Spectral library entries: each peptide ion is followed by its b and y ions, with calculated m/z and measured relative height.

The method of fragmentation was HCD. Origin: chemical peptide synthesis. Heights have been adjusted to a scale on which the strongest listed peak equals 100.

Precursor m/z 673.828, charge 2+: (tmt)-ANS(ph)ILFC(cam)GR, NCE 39
• 175.119 [82] y1
• 232.140 [42] y2
• 301.207 [100] b1
• 392.171 [37] y3
• 415.250 [66] b2
• 539.240 [42] y4
• 652.324 [49] y5
• 765.408 [38] y6
• 808.417 [12] b5

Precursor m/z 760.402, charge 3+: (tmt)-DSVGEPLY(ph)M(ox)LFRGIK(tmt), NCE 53
• 345.197 [100] b1
• 351.745 [4] y4++
• 376.276 [67] y1
• 425.279 [6] y5++
• 432.229 [91] b2
• 481.821 [5] y6++
• 489.360 [14] y2
• 531.298 [43] b3
• 546.381 [47] y3
• 588.319 [63] b4
• 702.482 [1] y4
• 717.362 [90] b5
• 814.414 [13] b6
• 849.551 [2] y5
• 927.498 [11] b7
• 1170.528 [1] b8

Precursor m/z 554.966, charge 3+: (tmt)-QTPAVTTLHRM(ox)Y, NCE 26
• 311.642 [15] y4++
• 329.117 [5] y2
• 368.184 [13] y5++
• 418.708 [23] y6++
• 459.276 [22] b2
• 469.232 [45] y7++
• 485.218 [18] y3
• 518.766 [10] y8++
• 589.840 [17] b9++
• 622.277 [76] y4
• 627.366 [100] b4
• 667.891 [16] b10++
• 726.435 [53] b5
• 735.361 [28] y5
• 827.482 [11] b6
• 836.408 [34] y6
• 928.530 [9] b7
• 937.456 [36] y7
• 1036.524 [8] y8
• 1041.614 [8] b8

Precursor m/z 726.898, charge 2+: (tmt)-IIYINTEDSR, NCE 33
• 175.119 [9] y1
• 262.151 [100] y2
• 343.254 [33] b1
• 377.178 [7] y3
• 456.338 [20] b2
• 607.268 [1] y5
• 619.402 [14] b3
• 721.311 [3] y6
• 732.486 [9] b4
• 834.395 [3] y7
• 846.529 [4] b5
• 947.576 [1] b6
• 997.458 [6] y8
• 1076.619 [2] b7
• 1110.543 [9] y9
• 1191.646 [12] b8

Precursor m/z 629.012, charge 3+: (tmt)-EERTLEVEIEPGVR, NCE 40
• 175.119 [53] y1
• 214.634 [3] y4++
• 274.187 [3] y2
• 322.682 [10] b3++
• 331.209 [7] y3
• 359.213 [18] b1
• 373.206 [4] b4++
• 428.262 [100] y4
• 429.748 [3] b5++
• 488.255 [7] b2
• 494.269 [24] b6++
• 543.803 [8] b7++
• 557.304 [8] y5
• 608.325 [44] b8++
• 664.867 [10] b9++
• 670.388 [12] y6
• 699.391 [2] y12++
• 729.388 [22] b10++
• 763.912 [5] y13++
• 777.914 [2] b11++
• 799.431 [9] y7
• 806.425 [4] b12++
• 855.959 [2] b13++
• 898.499 [8] y8
• 987.531 [2] b6
• 1027.542 [4] y9
• 1140.626 [2] y10
• 1215.642 [3] b8
• 1241.674 [2] y11

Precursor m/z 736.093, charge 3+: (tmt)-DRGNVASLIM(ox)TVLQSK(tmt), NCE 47
• 232.158 [2] y2++
• 251.153 [4] b2++
• 279.664 [1] b3++
• 336.685 [8] b4++
• 345.197 [7] b1
• 376.276 [50] y1
• 386.219 [9] b5++
• 421.738 [31] b6++
• 463.308 [72] y2
• 465.254 [100] b7++
• 501.298 [5] b2
• 521.796 [75] b8++
• 558.320 [2] b3
• 578.338 [33] b9++
• 591.366 [41] y3
• 651.856 [8] b10++
• 672.363 [4] b4
• 704.450 [39] y4
• 771.431 [4] b5
• 803.519 [10] y5
• 842.468 [7] b6
• 904.567 [4] y6
• 929.500 [26] b7
• 1042.584 [19] b8
• 1155.668 [4] b9

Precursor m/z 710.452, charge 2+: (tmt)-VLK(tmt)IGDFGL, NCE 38
• 189.123 [1] y2
• 329.239 [16] b1
• 442.323 [8] b2
• 456.836 [10] b4++
• 485.347 [5] b5++
• 542.860 [100] b6++
• 616.394 [11] b7++
• 644.905 [11] b8++
• 799.581 [2] b3
• 978.582 [5] y7
• 1084.713 [1] b6
• 1091.666 [7] y8

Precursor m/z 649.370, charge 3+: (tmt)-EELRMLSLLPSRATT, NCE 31
• 120.066 [10] y1
• 221.113 [9] y2
• 316.672 [8] y6++
• 359.213 [9] b1
• 373.214 [3] y7++
• 379.224 [50] b4++
• 444.744 [8] b5++
• 488.255 [74] b2
• 501.286 [9] b6++
• 535.283 [4] y5
• 544.802 [10] b7++
• 601.339 [29] b3
• 632.336 [87] y6
• 657.886 [97] b9++
• 673.385 [3] y12++
• 706.413 [4] b10++
• 729.927 [100] y13++
• 745.420 [22] y7
• 749.929 [8] b11++
• 794.448 [10] y14++
• 858.504 [11] y8
• 945.536 [14] y9
• 1058.620 [7] y10
• 1189.661 [9] y11